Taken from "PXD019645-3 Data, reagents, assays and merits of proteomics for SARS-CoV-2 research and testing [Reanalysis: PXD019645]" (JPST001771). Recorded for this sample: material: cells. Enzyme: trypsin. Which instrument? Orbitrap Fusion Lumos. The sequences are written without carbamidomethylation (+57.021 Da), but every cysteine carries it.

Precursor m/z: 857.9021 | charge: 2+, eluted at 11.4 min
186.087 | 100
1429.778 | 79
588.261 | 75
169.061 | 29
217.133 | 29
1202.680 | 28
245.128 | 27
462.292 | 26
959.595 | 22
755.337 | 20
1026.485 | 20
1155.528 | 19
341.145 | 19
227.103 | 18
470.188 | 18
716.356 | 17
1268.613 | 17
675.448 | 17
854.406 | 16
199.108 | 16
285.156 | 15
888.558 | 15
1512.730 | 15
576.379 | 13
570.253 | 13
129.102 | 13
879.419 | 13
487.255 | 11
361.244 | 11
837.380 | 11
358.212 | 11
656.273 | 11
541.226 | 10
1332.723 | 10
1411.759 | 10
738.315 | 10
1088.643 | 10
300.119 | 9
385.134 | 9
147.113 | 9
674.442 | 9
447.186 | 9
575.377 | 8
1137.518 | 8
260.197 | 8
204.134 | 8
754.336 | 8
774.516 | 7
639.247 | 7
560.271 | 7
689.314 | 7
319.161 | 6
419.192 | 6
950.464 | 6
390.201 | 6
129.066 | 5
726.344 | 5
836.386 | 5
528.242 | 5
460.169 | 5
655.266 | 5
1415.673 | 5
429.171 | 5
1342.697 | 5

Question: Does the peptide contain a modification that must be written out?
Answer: None to report.

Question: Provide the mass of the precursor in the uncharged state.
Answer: Mass (neutral) 1713.790 Da, computed as (m/z − 1.00728) × 2.

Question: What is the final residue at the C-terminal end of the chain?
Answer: Lysine, written K.

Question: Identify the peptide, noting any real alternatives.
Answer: {"SDPFLEFYKPGDDGK": "99%"}

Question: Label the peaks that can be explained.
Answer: y1-H2O+ at 129.102 | y1+ at 147.113 | y2+ at 204.134 | b3+ at 300.119 | y3+ at 319.161 | PFL internal at 358.212 | PGDD internal at 385.134 | FLE internal at 390.201 | a4+ at 419.192 | b4+ at 447.186 | PFLE internal at 487.255 | b5+ at 560.271 | y6-H2O+ at 570.253 | y6+ at 588.261 | b6+ at 689.314 | y7+ at 716.356 | b7+ at 836.386 | y8+ at 879.419 | y9+ at 1026.485 | y10-H2O+ at 1137.518 | y10+ at 1155.528 | y11+ at 1268.613 | y12+ at 1415.673 | y13+ at 1512.730